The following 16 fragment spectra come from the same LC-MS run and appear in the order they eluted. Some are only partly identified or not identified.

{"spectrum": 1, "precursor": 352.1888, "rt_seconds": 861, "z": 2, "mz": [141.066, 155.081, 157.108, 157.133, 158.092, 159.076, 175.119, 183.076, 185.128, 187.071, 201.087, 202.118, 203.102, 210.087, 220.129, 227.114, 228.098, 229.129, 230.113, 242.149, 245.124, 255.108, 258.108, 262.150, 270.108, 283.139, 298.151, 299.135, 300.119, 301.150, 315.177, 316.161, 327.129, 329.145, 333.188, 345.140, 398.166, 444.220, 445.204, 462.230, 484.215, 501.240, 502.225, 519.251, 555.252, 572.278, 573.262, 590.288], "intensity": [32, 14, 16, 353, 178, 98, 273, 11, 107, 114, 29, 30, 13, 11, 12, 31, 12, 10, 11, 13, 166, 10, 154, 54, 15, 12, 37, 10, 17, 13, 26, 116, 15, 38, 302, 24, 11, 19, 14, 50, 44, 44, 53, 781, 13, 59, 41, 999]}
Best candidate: no peptide assigned

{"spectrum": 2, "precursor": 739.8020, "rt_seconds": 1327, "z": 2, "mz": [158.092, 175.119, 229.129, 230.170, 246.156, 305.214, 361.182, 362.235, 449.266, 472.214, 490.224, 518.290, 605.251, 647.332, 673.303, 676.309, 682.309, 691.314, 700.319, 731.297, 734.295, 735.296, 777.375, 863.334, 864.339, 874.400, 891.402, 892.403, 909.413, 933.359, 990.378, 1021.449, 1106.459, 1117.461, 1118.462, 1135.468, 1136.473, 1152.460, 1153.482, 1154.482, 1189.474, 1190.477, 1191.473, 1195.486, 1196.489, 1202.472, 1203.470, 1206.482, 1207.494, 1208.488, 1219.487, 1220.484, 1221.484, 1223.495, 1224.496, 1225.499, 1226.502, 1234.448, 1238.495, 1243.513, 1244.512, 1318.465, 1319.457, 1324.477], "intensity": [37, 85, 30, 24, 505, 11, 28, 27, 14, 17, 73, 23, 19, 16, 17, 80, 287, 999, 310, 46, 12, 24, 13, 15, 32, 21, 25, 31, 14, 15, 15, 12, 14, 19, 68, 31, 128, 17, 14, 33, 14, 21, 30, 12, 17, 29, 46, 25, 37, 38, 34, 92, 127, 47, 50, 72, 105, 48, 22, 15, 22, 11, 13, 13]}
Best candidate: [TMTpro]-GSS[Phospho]EEDEDAR [very strong]
Intensity explained: 23%; Residues the ladder does not order: none
Peaks accounted for: 158.092 = y1-NH3; 175.119 = y1; 229.129 = y2-NH3; 246.156 = y2; 305.214 = intact tag; 361.182 = y3; 362.235 = b1; 449.266 = b2; 472.214 = y4-H2O; 490.224 = y4; 518.290 = b3-H3PO4; 605.251 = y5; 647.332 = b4-H3PO4; 734.295 = y6; 863.334 = y7; 891.402 = b6-H3PO4; 1135.468 = b8-H3PO4

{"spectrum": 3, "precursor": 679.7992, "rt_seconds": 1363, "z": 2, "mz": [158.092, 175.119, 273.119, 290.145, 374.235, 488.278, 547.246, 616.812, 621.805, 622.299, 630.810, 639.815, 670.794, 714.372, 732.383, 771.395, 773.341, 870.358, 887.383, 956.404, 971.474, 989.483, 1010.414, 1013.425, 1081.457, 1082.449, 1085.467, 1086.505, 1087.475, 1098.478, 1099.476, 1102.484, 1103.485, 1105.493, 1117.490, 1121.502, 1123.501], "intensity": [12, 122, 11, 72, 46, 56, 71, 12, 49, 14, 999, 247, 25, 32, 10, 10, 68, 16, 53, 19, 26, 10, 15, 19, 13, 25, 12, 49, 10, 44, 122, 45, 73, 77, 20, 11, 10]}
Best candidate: [TMTpro]-S[Phospho]NPEGAEDR [very strong]
Intensity explained: 64%; Residues the ladder does not order: P3-E4, G5-E7
Peaks accounted for: 158.092 = y1-NH3; 175.119 = y1; 273.119 = y2-NH3; 290.145 = y2; 488.278 = b2-H3PO4; 547.246 = y5; 630.810 = prec-H3PO4(2+); 670.794 = prec-H2O(2+); 714.372 = b4-H3PO4; 771.395 = b5-H3PO4; 773.341 = y7; 870.358 = y8-NH3; 887.383 = y8; 971.474 = b7-H3PO4; 1086.505 = b8-H3PO4

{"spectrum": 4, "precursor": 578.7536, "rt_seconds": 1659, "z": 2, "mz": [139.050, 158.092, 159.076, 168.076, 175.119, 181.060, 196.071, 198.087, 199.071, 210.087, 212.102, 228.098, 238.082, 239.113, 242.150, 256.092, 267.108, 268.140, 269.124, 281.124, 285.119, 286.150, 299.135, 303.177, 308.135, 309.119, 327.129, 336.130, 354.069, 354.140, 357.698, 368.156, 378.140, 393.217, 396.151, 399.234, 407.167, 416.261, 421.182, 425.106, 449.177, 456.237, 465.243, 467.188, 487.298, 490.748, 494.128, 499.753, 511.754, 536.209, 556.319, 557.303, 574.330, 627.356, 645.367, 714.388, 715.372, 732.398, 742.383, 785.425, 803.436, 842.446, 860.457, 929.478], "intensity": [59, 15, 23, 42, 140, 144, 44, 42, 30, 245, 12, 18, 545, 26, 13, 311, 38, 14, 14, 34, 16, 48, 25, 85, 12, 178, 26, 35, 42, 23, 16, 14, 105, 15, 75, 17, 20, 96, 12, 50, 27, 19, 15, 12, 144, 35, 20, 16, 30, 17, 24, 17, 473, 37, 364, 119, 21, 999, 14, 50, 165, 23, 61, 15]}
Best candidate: [Acetyl]-SS[Phospho]GASASALQR [very strong]
Intensity explained: 64%; Residues the ladder does not order: S1-S2
Peaks accounted for: 158.092 = y1-NH3; 159.076 = int(AS); 175.119 = y1; 199.071 = b2-H3PO4; 242.150 = int(LQ); 256.092 = b3-H3PO4; 286.150 = y2-NH3; 303.177 = y2; 327.129 = b4-H3PO4; 354.069 = b3; 357.698 = y7-H2O(2+); 393.217 = y8-H2O(2+); 399.234 = y3-NH3; 416.261 = y3; 425.106 = b4; 465.243 = y10-H3PO4(2+); 487.298 = y4; 494.128 = b5-H2O; 556.319 = y5-H2O; 557.303 = y5-NH3; 574.330 = y5; 627.356 = y6-H2O; 645.367 = y6; 714.388 = y7-H2O; 715.372 = y7-NH3; 732.398 = y7; 785.425 = y8-H2O; 803.436 = y8; 842.446 = y9-H2O; 860.457 = y9; 929.478 = y10-H3PO4

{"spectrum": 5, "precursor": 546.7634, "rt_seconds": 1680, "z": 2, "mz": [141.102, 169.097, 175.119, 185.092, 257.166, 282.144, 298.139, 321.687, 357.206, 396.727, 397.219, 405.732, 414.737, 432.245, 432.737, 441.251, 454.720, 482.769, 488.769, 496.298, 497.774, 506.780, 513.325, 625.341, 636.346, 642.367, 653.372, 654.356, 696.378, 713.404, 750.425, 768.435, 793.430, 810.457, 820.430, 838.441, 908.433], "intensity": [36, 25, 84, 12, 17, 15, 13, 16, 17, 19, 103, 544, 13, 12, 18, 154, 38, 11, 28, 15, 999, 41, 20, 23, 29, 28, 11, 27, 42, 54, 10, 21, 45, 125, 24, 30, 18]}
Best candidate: none found

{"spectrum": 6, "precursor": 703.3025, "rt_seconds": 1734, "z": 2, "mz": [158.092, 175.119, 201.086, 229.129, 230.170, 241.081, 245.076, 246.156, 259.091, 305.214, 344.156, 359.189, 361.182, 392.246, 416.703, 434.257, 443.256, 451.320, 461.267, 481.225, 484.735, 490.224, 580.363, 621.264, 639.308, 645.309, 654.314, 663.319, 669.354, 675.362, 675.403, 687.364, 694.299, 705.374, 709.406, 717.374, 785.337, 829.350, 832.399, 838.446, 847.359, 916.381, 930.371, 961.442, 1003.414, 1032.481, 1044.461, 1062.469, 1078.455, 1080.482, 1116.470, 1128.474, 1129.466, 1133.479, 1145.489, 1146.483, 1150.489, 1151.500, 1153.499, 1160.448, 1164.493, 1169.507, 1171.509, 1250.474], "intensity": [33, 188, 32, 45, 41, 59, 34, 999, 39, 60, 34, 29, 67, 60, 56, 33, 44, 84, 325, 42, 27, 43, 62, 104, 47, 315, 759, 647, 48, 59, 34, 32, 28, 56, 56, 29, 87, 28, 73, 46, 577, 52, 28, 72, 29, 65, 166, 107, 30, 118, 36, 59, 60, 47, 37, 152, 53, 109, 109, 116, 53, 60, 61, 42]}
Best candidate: [TMTpro]-SS[Phospho]PEMEDAR [very strong]
Intensity explained: 53%; Residues the ladder does not order: P3-E4
Peaks accounted for: 158.092 = y1-NH3; 175.119 = y1; 229.129 = y2-NH3; 245.076 = int(ED); 246.156 = y2; 305.214 = intact tag; 344.156 = y3-NH3; 361.182 = y3; 392.246 = b1; 461.267 = b2-H3PO4; 490.224 = y4; 621.264 = y5; 654.314 = prec-H3PO4(2+); 687.364 = b4-H3PO4; 694.299 = prec-H2O(2+); 785.337 = b4; 829.350 = y7-H2O; 847.359 = y7; 916.381 = b5; 1062.469 = b7-H3PO4; 1160.448 = b7

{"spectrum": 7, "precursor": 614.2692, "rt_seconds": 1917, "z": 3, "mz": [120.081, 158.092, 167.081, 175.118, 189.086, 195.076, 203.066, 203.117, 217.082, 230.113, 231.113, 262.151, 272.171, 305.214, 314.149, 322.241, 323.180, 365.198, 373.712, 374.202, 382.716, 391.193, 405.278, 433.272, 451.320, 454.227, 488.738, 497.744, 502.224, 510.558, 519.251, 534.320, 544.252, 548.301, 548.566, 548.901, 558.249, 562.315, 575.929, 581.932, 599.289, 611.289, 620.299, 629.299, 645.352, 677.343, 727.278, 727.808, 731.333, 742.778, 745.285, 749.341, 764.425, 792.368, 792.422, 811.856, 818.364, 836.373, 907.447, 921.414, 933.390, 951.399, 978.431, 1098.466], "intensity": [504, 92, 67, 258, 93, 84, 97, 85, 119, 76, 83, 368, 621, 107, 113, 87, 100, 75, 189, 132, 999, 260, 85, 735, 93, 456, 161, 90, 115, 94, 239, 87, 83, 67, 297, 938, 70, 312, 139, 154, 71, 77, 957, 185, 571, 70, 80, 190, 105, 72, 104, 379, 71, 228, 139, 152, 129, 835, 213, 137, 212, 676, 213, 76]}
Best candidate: [TMTpro]-QET[Phospho]FDSETQESR [very strong]
Intensity explained: 53%; Residues the ladder does not order: none
Peaks accounted for: 120.081 = Imm-F; 158.092 = y1-NH3; 175.118 = y1; 189.086 = int(SE-CO); 203.066 = int(DS); 217.082 = int(SE); 230.113 = int(TQ); 262.151 = y2; 305.214 = intact tag; 391.193 = y3; 405.278 = a1; 433.272 = b1; 502.224 = y4-NH3; 519.251 = y4; 534.320 = a2; 562.315 = b2; 620.299 = y5; 645.352 = b3-H3PO4; 731.333 = y6-H2O; 749.341 = y6; 792.422 = b4-H3PO4; 818.364 = y7-H2O; 836.373 = y7; 907.447 = b5-H3PO4; 933.390 = y8-H2O; 951.399 = y8; 1098.466 = y9

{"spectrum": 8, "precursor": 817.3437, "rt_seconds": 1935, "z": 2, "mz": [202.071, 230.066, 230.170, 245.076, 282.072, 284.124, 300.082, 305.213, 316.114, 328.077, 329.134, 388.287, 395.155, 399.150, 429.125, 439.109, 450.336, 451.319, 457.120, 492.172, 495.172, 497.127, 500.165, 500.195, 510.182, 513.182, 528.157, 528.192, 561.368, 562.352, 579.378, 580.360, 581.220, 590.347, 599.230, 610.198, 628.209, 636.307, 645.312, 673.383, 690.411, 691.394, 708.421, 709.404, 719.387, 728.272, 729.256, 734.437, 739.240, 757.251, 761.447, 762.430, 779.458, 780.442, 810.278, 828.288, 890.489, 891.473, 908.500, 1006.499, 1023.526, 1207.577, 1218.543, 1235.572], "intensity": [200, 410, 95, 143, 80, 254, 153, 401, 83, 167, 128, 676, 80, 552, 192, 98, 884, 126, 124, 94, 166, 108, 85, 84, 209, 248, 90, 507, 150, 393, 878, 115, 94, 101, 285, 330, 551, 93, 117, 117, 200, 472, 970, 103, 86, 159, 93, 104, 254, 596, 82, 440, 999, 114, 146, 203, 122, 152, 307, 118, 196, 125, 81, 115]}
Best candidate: unknown

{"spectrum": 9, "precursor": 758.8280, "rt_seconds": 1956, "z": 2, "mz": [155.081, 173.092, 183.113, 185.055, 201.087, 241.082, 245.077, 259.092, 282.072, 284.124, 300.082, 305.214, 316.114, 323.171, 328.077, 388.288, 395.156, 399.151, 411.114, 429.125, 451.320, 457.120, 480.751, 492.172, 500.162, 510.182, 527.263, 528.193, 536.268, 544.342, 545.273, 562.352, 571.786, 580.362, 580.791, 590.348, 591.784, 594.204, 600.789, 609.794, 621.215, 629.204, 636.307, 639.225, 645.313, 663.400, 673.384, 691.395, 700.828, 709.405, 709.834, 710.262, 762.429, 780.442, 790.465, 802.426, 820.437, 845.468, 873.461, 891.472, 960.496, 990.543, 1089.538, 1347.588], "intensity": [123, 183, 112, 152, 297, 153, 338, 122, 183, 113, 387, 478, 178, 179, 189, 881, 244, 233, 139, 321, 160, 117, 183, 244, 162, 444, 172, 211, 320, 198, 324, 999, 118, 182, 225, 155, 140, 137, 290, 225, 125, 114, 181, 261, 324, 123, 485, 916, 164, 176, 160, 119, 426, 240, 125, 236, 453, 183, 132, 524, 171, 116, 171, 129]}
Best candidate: no reliable match

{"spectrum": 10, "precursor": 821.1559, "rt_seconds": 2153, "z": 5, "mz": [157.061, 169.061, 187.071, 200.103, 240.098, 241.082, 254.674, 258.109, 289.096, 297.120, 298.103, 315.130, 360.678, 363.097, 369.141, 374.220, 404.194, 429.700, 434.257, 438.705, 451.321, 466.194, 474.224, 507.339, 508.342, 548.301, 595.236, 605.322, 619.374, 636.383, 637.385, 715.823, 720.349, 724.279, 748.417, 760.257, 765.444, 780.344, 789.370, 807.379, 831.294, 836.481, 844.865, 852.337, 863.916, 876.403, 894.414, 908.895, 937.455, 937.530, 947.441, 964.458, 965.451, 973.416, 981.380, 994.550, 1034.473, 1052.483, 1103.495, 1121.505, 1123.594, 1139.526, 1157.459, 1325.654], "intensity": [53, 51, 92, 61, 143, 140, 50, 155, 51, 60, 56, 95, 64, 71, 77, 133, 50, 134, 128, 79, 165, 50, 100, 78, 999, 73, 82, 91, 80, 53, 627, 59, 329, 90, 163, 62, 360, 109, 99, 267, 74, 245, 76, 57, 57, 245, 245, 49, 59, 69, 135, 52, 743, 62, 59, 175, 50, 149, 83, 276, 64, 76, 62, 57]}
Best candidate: [TMTpro]-EGGGDSSASS[Phospho]PTEEEQEQGEIGAC[Carbamidomethyl]SDEGTAQEGK[TMTpro] [weak]; else [TMTpro]-EGGGDSSASSPT[Phospho]EEEQEQGEIGAC[Carbamidomethyl]SDEGTAQEGK[TMTpro] [weak]
Peaks accounted for under the best match: 169.061 = int(GE-H2O); 187.071 = int(GE); 200.103 = int(AQ); 240.098 = int(EQ-H2O); 254.674 = y2(2+); 258.109 = int(EQ); 289.096 = int(GAC[Carbamidomethyl]); 297.120 = int(EQG-H2O); 315.130 = int(EQG); 363.097 = int(C[Carbamidomethyl]SD); 374.220 = y4-H2O(2+); 434.257 = b1; 451.321 = y1; 508.342 = y2; 548.301 = b3; 605.322 = b4; 619.374 = y3-H2O; 637.385 = y3; 720.349 = b5; 748.417 = y4-NH3; 765.444 = y4; 789.370 = b6-H2O; 807.379 = b6; 836.481 = y5; 863.916 = y14(2+); 876.403 = b7-H2O; 894.414 = b7; 937.455 = a8; 937.530 = y6; 947.441 = b8-H2O; 965.451 = b8; 994.550 = y7; 1034.473 = b9-H2O; 1052.483 = b9; 1121.505 = b10-H3PO4; 1123.594 = y8; 1325.654 = y10

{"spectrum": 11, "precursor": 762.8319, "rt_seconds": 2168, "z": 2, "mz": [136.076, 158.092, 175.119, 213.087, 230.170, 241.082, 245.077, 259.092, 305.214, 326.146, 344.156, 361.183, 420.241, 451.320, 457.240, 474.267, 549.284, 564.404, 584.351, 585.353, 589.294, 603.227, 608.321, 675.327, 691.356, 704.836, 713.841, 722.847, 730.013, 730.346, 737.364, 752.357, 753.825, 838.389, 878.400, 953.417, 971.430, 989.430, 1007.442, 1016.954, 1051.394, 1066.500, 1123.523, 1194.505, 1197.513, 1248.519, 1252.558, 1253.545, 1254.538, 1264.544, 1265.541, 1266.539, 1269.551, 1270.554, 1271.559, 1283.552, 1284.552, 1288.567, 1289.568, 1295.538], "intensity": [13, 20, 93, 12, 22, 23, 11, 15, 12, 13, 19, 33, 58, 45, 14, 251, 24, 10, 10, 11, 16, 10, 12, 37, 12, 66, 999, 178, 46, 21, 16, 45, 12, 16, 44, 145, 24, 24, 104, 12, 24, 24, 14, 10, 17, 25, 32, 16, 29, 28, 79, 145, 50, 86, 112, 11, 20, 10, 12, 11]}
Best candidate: [TMTpro]-DEGS[Phospho]YDLGER [very strong]
Intensity explained: 62%; Residues the ladder does not order: G3-S4, G8-E9
Peaks accounted for: 136.076 = Imm-Y; 158.092 = y1-NH3; 175.119 = y1; 305.214 = intact tag; 344.156 = y3-NH3; 361.183 = y3; 420.241 = b1; 457.240 = y4-NH3; 474.267 = y4; 549.284 = b2; 589.294 = y5; 675.327 = b4-H3PO4; 713.841 = prec-H3PO4(2+); 752.357 = y6; 753.825 = prec-H2O(2+); 838.389 = b5-H3PO4; 878.400 = y8-H3PO4; 953.417 = b6-H3PO4; 1007.442 = y9-H3PO4; 1051.394 = b6; 1066.500 = b7-H3PO4; 1123.523 = b8-H3PO4; 1252.558 = b9-H3PO4

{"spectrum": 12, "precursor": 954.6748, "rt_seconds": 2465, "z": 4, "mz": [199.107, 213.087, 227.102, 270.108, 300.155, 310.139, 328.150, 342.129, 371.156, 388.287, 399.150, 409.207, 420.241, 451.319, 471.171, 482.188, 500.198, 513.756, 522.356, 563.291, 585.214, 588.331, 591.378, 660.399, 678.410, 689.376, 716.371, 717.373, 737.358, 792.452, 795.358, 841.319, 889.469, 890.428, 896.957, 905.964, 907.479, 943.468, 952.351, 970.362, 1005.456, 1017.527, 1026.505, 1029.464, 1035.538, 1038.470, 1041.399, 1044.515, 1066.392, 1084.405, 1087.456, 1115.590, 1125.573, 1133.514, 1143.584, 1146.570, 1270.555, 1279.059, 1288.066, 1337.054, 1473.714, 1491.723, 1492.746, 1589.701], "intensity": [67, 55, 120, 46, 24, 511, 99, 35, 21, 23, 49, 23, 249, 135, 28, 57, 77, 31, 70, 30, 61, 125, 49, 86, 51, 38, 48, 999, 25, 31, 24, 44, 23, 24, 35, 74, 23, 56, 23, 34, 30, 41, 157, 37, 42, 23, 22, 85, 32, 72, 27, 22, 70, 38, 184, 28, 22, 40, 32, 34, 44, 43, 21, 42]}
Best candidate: [TMTpro]-DPAEPETVPDGETPEDENPTEEGADNSS[Phospho]AK[TMTpro] [strong]; else [TMTpro]-DPAEPETVPDGETPEDENPTEEGADNS[Phospho]SAK[TMTpro] [very weak]
Intensity explained: 80%; Residues the ladder does not order: P2-A3, P5-E6, P9-T13, P14-N18, P19-E22, G23-A24, N26-S28
Peaks accounted for under the best match: 199.107 = int(TP); 213.087 = int(PD); 227.102 = int(EP); 270.108 = int(PDG); 310.139 = int(PET-H2O); 328.150 = int(PET); 342.129 = int(PED); 399.150 = int(PDGE); 420.241 = b1; 451.319 = y1; 471.171 = int(PEDE); 500.198 = int(PDGET); 522.356 = y2; 585.214 = int(PEDEN); 588.331 = b3; 591.378 = y3-H3PO4; 678.410 = y4-H3PO4; 689.376 = a4; 717.373 = b4; 792.452 = y5-H3PO4; 795.358 = y12(2+); 890.428 = y5; 907.479 = y6-H3PO4; 943.468 = b6; 1005.456 = y6; 1026.505 = b7-H2O; 1035.538 = y8-H3PO4; 1038.470 = y17-H3PO4(2+); 1044.515 = b7; 1087.456 = y17(2+); 1115.590 = a8; 1125.573 = b8-H2O; 1133.514 = y8; 1143.584 = b8; 1288.066 = y22-H3PO4(2+); 1337.054 = y22(2+); 1491.723 = y12-H3PO4; 1589.701 = y12

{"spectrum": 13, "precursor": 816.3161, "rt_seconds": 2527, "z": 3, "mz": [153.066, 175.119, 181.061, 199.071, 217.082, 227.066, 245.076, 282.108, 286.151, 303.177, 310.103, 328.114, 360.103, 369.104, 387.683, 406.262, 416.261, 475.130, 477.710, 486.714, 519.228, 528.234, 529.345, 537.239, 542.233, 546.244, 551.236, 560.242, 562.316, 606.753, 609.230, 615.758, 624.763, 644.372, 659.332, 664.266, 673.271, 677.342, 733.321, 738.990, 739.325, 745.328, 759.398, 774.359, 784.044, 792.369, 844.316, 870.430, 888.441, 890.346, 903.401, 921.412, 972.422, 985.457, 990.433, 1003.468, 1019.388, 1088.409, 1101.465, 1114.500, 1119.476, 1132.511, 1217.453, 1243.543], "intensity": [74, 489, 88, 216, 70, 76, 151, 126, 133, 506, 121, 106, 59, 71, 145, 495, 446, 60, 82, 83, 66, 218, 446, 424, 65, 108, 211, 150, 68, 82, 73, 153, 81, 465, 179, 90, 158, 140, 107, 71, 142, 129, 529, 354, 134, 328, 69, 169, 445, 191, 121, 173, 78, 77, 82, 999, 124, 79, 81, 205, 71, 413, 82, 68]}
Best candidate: [TMTpro]-TSS[Phospho]DDES[Phospho]EEDEDDLLQR [weak]; else [TMTpro]-TS[Phospho]SDDES[Phospho]EEDEDDLLQR [very weak]
Peaks accounted for under the best match: 175.119 = y1; 217.082 = int(DE-CO); 227.066 = int(DE-H2O); 245.076 = int(DE); 286.151 = y2-NH3; 303.177 = y2; 360.103 = int(DDE); 406.262 = b1; 416.261 = y3; 475.130 = int(DEDD); 529.345 = y4; 562.316 = b3-H3PO4; 644.372 = y5; 677.342 = b4-H3PO4; 759.398 = y6; 792.369 = b5-H3PO4; 870.430 = y7-H2O; 888.441 = y7; 890.346 = b5; 921.412 = b6-H3PO4; 985.457 = y8-H2O; 1003.468 = y8; 1019.388 = b6; 1088.409 = b7-H3PO4; 1114.500 = y9-H2O; 1132.511 = y9; 1217.453 = b8-H3PO4; 1243.543 = y10-H2O

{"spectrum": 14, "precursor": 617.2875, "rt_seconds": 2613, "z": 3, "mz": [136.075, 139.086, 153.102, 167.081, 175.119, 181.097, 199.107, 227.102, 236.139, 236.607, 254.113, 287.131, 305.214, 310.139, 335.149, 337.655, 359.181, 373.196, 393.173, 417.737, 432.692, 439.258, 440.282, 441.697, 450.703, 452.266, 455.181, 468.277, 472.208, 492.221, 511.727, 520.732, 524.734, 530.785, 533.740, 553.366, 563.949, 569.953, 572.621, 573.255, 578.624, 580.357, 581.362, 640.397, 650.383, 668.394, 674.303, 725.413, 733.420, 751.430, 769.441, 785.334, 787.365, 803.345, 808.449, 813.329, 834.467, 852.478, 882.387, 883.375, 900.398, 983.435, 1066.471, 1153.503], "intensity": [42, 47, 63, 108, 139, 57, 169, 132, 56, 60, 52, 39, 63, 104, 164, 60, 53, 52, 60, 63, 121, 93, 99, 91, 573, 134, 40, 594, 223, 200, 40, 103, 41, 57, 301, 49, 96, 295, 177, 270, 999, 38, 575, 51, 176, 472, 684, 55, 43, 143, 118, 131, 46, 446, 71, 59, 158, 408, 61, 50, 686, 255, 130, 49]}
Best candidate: [TMTpro]-YLSTT[Phospho]PETTHC[Carbamidomethyl]R [very strong]
Intensity explained: 66%; Residues the ladder does not order: none
Peaks accounted for: 136.075 = Imm-Y; 175.119 = y1; 199.107 = int(PE-CO); 227.102 = int(PE); 236.607 = y3(2+); 287.131 = y4(2+); 305.214 = intact tag; 335.149 = y2; 337.655 = y5(2+); 393.173 = y6-H2O(2+); 440.282 = a1; 441.697 = y7-H2O(2+); 450.703 = y7(2+); 455.181 = y3-NH3; 468.277 = b1; 472.208 = y3; 492.221 = y8-H3PO4(2+); 553.366 = a2; 573.255 = y4; 581.362 = b2; 640.397 = a3; 650.383 = b3-H2O; 668.394 = b3; 674.303 = y5; 751.430 = b4-H2O; 769.441 = b4; 785.334 = y6-H2O; 803.345 = y6; 852.478 = b5-H3PO4; 882.387 = y7-H2O; 883.375 = y7-NH3; 900.398 = y7; 983.435 = y8-H3PO4

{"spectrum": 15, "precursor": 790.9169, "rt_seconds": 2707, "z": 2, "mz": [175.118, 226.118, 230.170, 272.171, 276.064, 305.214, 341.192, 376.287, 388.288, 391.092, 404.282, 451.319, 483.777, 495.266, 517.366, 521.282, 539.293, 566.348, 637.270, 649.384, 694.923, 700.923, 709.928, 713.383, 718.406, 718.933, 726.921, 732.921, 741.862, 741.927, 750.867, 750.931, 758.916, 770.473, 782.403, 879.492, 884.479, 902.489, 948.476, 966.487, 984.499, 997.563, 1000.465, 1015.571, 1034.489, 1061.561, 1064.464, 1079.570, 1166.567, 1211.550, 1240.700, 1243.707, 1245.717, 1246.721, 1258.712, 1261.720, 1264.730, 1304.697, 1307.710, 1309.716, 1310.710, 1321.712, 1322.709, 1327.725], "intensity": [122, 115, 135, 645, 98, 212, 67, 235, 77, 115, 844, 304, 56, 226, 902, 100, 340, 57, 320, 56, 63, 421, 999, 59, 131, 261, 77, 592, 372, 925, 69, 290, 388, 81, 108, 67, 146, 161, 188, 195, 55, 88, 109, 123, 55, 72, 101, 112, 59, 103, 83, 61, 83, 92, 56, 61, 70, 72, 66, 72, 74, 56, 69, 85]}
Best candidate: [TMTpro]-VLPSS[Phospho]M[Oxidation]DK[TMTpro] [moderate]; else [TMTpro]-VLPS[Phospho]SM[Oxidation]DK[TMTpro] [very weak]
Peaks accounted for under the best match: 305.214 = intact tag; 376.287 = a1; 404.282 = b1; 451.319 = y1; 517.366 = b2; 566.348 = y2; 649.384 = y3-CH4SO; 713.383 = y3; 741.927 = prec-H3PO4(2+); 758.916 = prec-CH4SO(2+); 770.473 = b5-H3PO4; 782.403 = prec-NH3(2+); 966.487 = y6-H3PO4; 1000.465 = y6-CH4SO; 1064.464 = y6; 1079.570 = y7-H3PO4

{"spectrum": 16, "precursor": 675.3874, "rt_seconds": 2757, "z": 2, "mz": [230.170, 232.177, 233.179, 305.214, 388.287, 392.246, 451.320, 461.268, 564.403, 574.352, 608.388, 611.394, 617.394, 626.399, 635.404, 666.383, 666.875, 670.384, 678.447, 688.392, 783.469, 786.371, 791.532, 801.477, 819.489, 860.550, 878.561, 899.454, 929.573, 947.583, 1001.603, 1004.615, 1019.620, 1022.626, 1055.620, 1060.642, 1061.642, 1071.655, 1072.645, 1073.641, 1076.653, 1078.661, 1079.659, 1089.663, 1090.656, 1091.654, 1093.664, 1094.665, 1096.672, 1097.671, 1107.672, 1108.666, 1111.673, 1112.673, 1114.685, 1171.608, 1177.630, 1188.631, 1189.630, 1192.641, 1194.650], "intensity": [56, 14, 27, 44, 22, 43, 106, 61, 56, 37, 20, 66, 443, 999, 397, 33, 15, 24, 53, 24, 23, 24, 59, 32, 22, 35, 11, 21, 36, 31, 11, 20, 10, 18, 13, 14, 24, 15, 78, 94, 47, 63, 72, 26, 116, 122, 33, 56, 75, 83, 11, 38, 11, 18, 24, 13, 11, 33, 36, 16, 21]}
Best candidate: [TMTpro]-SS[Phospho]GGLLK[TMTpro] [moderate]; else [TMTpro]-S[Phospho]SGGLLK[TMTpro] [very weak]
Peaks accounted for under the best match: 305.214 = intact tag; 392.246 = b1; 451.320 = y1; 461.268 = b2-H3PO4; 564.403 = y2; 626.399 = prec-H3PO4(2+); 666.383 = prec-H2O(2+); 666.875 = prec-NH3(2+); 688.392 = b5-H3PO4; 786.371 = b5; 791.532 = y5; 801.477 = b6-H3PO4; 860.550 = y6-H3PO4; 899.454 = b6

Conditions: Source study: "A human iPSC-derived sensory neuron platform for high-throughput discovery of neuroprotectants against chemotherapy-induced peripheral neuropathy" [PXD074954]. Material from Homo sapiens was analysed. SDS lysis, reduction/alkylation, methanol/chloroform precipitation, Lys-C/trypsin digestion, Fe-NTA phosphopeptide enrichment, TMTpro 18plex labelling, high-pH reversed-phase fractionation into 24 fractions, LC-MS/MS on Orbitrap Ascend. The proteins had been digested by trypsin. Fragment spectra were generated by HCD and measured on Orbitrap Ascend.